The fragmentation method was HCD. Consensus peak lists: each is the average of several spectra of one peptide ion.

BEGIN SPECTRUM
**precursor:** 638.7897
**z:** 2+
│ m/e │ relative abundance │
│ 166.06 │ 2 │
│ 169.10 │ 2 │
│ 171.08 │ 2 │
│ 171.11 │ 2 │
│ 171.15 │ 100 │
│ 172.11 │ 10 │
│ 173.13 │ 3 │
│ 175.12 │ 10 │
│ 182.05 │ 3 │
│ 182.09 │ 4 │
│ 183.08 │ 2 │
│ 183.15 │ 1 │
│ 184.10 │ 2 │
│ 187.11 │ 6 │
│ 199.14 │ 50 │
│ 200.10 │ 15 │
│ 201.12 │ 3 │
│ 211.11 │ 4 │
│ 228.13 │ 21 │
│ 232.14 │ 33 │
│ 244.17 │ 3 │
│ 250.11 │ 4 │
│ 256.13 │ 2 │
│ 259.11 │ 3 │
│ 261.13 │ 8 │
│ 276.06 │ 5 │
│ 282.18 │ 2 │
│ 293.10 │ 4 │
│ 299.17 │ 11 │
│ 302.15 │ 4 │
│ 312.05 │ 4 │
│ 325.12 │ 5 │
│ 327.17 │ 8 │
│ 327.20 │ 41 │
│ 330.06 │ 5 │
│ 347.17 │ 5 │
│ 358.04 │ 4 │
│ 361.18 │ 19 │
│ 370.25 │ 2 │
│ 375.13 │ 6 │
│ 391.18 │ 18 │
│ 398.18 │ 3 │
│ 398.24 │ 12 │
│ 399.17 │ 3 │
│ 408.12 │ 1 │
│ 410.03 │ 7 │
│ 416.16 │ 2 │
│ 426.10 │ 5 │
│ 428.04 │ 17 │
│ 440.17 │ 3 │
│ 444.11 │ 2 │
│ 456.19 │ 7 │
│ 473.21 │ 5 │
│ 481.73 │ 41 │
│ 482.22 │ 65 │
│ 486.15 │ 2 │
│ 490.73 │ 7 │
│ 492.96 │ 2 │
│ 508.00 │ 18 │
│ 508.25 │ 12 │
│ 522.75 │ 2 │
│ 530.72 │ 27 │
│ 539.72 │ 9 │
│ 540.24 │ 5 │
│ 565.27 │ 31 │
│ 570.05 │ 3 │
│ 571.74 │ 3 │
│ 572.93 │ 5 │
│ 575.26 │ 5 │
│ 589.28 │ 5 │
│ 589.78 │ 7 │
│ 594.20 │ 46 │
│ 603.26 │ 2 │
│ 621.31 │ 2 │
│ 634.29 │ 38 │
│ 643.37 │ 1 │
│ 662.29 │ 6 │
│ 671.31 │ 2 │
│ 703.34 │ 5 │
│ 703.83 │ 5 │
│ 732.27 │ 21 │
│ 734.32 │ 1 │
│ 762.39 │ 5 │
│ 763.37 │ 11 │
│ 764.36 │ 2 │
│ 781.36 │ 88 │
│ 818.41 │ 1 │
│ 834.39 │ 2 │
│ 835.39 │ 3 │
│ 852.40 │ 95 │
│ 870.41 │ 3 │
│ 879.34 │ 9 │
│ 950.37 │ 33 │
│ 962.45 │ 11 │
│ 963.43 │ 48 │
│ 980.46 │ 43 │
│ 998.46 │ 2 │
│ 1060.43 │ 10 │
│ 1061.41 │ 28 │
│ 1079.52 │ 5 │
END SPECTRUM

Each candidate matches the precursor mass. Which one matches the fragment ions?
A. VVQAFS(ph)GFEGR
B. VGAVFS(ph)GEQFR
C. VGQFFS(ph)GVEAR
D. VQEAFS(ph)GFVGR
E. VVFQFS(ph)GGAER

(A)
The matched b and y ions number 13 for A, 4 for B, 1 for C, 4 for D and 3 for E.

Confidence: almost certain, 99%
Assignments: 171.15 (a(2)) | 172.11 (int. QA-CO) | 175.12 (y(1)) | 199.14 (b(2)) | 200.10 (int. QA) | 228.13 (int. VQ) | 232.14 (y(2)) | 299.17 (int. VQA) | 327.20 (b(3)) | 347.17 (int. QAF) | 361.18 (y(3)) | 370.25 (a(4)) | 391.18 (y(7)-H3PO4^2+) | 398.24 (b(4)) | 440.17 (y(7)^2+) | 490.73 (y(9)-H3PO4^2+) | 508.25 (y(4)) | 530.72 (y(9)-H2O^2+) | 539.72 (y(9)^2+) | 565.27 (y(5)) | 634.29 (y(6)-H3PO4) | 732.27 (y(6)) | 781.36 (y(7)-H3PO4) | 852.40 (y(8)-H3PO4) | 879.34 (y(7)) | 950.37 (y(8)) | 980.46 (y(9)-H3PO4) | 1060.43 (y(9)-H2O) | 1061.41 (y(9)-NH3) | 1079.52 (y(10)-H3PO4)